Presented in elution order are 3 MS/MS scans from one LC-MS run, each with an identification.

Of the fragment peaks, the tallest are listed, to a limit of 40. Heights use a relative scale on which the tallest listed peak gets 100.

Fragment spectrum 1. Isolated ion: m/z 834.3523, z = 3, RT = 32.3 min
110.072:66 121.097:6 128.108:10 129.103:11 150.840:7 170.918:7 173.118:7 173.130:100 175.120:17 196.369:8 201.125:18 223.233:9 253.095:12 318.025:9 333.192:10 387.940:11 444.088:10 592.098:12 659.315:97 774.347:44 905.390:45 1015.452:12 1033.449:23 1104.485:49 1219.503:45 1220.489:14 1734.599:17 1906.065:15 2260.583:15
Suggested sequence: TVDTSHEDM(+15.99)IHDAQMDYYGTR
ID confidence: 0.90
Protein's organism: Homo sapiens
Stretches of unproven order: T1-V2, D3-H11, G19-T20
Annotated peaks:
173.130 a2
659.315 y5
110.072 imm. H
1104.485 y9
1219.503 y10
905.390 y7
774.347 y6
1033.449 y8
201.125 b2
175.120 y1
253.095 int HD
333.192 y3

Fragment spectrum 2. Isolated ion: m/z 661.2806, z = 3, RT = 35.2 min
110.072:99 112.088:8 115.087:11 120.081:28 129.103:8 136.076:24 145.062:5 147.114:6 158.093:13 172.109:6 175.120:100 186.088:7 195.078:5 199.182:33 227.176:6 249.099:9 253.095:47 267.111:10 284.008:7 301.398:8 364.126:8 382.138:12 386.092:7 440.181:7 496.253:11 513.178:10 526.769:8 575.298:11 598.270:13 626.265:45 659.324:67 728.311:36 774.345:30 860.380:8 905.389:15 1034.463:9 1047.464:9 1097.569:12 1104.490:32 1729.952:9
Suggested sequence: HEDMIHDAQMDYYGTR
ID confidence: 0.99
Protein's organism: Homo sapiens
Stretches of unproven order: H1-E2, H6-D7, A8-Q9, Y13-T15
Annotated peaks:
175.120 y1
110.072 imm. H
659.324 y5
253.095 int HD
626.265 b5
1104.490 y9
774.345 y6
136.076 imm. Y
905.389 y7
158.093 y1-NH3
598.270 a5
382.138 b3
496.253 y4
267.111 b2
513.178 b4
249.099 b2-H2O
364.126 b3-H2O
112.088 imm. R-NH3

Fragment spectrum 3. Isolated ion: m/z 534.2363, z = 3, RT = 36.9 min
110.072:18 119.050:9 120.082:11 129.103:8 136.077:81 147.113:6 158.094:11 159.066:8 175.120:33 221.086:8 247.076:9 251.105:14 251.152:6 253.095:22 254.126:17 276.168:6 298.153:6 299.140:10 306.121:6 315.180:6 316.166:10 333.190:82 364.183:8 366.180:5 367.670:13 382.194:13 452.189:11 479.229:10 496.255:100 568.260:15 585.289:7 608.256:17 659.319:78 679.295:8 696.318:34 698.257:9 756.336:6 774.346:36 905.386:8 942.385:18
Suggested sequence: MIHDAQMDYYGTR
ID confidence: 0.99
Protein's organism: Homo sapiens
Stretches of unproven order: M1-H3, D4-A5
Annotated peaks:
496.255 y4
333.190 y3
136.077 imm. Y
659.319 y5
774.346 y6
696.318 b6
175.120 y1
253.095 int HD
942.385 b8
110.072 imm. H
568.260 b5
382.194 b3
158.094 y1-NH3
452.189 int HDAQ
479.229 y4-NH3
316.166 y3-NH3
247.076 int MD
905.386 y7
679.295 b6-NH3
364.183 b3-H2O
276.168 y2
251.152 int IH
756.336 y6-H2O
315.180 y3-H2O
366.180 int IHD

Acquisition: Organism(s): Homo sapiens. Frag. method: HCD.